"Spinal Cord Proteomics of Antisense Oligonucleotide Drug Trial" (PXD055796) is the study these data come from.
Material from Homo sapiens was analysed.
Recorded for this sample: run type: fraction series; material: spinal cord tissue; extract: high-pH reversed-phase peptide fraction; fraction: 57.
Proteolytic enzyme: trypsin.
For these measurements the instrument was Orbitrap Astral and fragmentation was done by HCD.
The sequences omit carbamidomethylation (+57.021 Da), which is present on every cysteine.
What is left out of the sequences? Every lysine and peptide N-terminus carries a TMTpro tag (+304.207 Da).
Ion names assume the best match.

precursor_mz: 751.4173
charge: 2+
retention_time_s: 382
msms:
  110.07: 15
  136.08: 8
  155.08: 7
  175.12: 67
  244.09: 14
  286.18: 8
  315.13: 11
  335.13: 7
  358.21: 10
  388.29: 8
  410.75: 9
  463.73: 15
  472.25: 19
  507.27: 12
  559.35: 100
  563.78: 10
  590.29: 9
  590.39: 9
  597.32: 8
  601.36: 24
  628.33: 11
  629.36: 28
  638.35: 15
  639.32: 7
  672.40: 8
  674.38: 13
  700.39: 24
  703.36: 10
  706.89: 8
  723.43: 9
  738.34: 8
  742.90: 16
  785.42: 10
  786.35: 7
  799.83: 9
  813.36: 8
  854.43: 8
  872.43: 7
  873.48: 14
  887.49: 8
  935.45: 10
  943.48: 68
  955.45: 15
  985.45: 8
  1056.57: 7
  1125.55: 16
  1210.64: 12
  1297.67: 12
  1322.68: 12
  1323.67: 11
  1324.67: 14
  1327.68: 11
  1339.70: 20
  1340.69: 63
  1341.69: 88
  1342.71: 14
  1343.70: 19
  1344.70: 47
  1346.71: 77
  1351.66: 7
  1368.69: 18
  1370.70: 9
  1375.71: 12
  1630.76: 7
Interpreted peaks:
m/z 175.12: y1
m/z 559.35: y5
m/z 674.38: y6
m/z 873.48: y8
m/z 629.36: b3
m/z 700.39: b4
m/z 943.48: b6
m/z 1056.57: b7
m/z 358.21: y3-17
m/z 1210.64: b9-18
m/z 601.36: a3
m/z 672.40: a4
m/z 742.90: prec-17(2+)
m/z 286.18: internal LAT
m/z 315.13: internal AQD
Leading candidate: D[Dehydrated]NLAQDLATVR
How sure: 85%
PTMs: dehydration on D1 | Elemental formula: C58[13C]7H109N17[15N]2O21 | Calculated monoisotopic mass: 1500.8221 Da | Precursor mass error: -1.4 ppm | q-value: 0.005 | Protein match: Glial fibrillary acidic protein (GFAP, P14136) | Taxon: Homo sapiens | Measured neutral mass: 1500.820 Da